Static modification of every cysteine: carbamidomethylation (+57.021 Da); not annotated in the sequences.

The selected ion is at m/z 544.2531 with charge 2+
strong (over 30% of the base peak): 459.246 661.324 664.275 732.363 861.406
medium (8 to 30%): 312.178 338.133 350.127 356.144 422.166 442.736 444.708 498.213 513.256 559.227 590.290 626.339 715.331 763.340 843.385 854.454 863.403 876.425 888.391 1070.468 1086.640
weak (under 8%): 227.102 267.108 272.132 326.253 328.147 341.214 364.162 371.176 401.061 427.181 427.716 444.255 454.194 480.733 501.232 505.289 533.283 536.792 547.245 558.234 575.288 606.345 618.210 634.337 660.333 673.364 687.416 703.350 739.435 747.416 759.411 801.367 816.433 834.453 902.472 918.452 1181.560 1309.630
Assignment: [+26.0157]-EAEAAMFHR, 85%
Mods: an acetaldehyde adduct on the N-terminus; Calculated monoisotopic mass: 1086.4917 Da; Intensity explained: 51%; Bond coverage: 6 of 8; Protein's organism: Homo sapiens; Measured neutral mass: 1086.492 Da; Order taken from the database: E1-A2, H8-R9
Fragment matches:
227.102	b2
312.178	y2
328.147	a3
338.133	b3-H2O
356.144	b3
427.181	b4
459.246	y3
498.213	b5
590.290	y4
661.324	y5
715.331	y6-NH3
732.363	y6
843.385	y7-H2O
861.406	y7

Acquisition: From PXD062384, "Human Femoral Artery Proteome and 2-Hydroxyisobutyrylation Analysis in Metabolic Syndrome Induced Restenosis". The biological source of the sample is Homo sapiens. Digestion protease: trypsin. MS used: timsTOF Pro. The software merged each recognised isotope cluster into one peak at charge 1.